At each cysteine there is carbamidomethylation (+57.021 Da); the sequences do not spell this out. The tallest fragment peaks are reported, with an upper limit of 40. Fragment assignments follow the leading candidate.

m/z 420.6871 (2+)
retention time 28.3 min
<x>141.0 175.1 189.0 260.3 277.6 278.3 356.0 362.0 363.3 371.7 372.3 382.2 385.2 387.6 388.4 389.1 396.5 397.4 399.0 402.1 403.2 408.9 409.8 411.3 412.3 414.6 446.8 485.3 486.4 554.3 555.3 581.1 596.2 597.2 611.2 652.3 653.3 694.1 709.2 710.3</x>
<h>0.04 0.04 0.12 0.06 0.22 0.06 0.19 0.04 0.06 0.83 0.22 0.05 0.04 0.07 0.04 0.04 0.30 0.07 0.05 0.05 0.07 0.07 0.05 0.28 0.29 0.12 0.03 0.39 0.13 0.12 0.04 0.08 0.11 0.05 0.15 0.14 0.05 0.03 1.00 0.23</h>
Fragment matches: y(2) +LK 260.3, y(4) +PQ 485.3, y(5) +S[+79.9663] 652.3, y(6) +G 709.2, b(2) +MG 189.0, b(3) +S[+79.9663] 356.0, b(5) +PQ 581.1, b(6) +L 694.1, y(5)-H3PO4 554.3, y(5)-H3PO4^2+ 277.6, y(6)-H3PO4 611.2, b(6)-H3PO4 596.2, precursor-H3PO4^2+ 371.7, y(4) isotope 486.4, y(5)-H3PO4 isotope 555.3, b(6)-H3PO4 isotope 597.2, y(5) isotope 653.3, y(6) isotope 710.3
Match: MGS[+79.9663]PQLK - secure
Modified residues: phosphorylation on S3 | Monoisotopic mass: 839.3612 Da | Error: -1.9 ppm | Explained intensity: 66% | Backbone bonds with an ion: 5 of 6 | Protein match: Centrosomal protein of 68 kDa (Cep68, Q8C0D9) | Observed mass: 839.360 Da

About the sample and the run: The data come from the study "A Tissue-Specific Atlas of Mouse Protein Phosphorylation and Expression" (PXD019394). The sample was sourced from Mus musculus. Digestion was done with trypsin. The peptide ions were fragmented by CID; the mass spectrometer was LTQ Orbitrap. Low-resolution MS/MS; allow 0.5 m/z on fragment masses.